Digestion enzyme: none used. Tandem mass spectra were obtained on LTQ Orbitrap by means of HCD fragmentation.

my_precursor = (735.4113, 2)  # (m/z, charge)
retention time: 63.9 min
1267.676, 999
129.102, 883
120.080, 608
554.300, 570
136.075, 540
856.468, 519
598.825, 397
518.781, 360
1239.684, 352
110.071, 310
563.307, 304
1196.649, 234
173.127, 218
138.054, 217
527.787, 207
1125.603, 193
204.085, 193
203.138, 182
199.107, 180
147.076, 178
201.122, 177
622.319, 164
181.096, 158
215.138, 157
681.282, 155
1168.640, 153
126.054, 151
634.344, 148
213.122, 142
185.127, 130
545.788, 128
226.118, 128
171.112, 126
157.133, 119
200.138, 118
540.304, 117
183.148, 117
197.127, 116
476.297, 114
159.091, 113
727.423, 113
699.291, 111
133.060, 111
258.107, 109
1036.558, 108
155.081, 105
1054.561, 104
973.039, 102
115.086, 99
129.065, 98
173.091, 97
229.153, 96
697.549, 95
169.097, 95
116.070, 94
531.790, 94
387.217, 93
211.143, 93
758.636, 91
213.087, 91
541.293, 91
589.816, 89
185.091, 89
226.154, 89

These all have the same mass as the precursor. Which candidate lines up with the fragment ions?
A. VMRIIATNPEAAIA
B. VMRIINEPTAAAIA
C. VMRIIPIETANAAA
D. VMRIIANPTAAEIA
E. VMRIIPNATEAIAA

Answer: B
Matching the b and y ions to the spectrum gives 9 for A, 13 for B, 2 for C, 5 for D and 6 for E.

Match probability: 0.99
Fragment matches: 1267.68 -> b12, 554.30 -> b10-H2O++, 856.47 -> b7, 598.83 -> b11++, 518.78 -> b9-H2O++, 1239.68 -> y12, 563.31 -> b10++, 1196.65 -> b11, 527.79 -> b9++, 1125.60 -> b10, 203.14 -> y2, 1168.64 -> a11, 634.34 -> b12++, 185.13 -> y2-H2O, 727.42 -> b6, 1036.56 -> b9-H2O, 1054.56 -> b9, 387.22 -> b3, 589.82 -> b11-H2O++